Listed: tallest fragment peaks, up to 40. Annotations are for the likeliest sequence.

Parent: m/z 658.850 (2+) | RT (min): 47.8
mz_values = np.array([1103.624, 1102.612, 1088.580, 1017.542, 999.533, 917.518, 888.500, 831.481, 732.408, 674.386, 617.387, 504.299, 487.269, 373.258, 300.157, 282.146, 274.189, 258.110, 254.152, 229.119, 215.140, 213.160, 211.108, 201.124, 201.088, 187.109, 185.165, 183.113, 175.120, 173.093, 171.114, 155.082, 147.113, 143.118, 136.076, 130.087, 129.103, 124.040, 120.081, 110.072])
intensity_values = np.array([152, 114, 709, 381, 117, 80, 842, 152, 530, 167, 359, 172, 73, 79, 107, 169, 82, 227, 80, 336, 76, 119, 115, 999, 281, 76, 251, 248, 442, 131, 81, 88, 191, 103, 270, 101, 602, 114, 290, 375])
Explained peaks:
175.12	y1
274.19	y2
373.26	y3
504.30	y4
617.39	y5
732.41	y6
831.48	y7
888.50	y8
1017.54	y9
1088.58	y10
229.12	b2
300.16	b3
487.27	y4-NH3
999.53	y9-H2O
211.11	b2-H2O
282.15	b3-H2O
201.12	a2
143.12	internal VA-CO
171.11	internal VA
173.09	internal AE-CO
201.09	internal AE
258.11	internal AEG
Putative peptide: EVAEGVDLMVVR
Confidence in the match: 0.65
Other contenders: EVAEGVDIMVVR (confidence 0.35)
Leucine and isoleucine cannot be told apart here.
Measured neutral mass: 1315.685 Da

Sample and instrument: Species sampled: Triticum aestivum. Recorded for this sample: material: protoplasts; genotype: transient expression of TaSGT1-GFP; treatment: bait TaSGT1-GFP; time: 16 h after transfection; extract: immunoprecipitation eluate. Peptides were generated by digestion with trypsin. Fragmentation: HCD.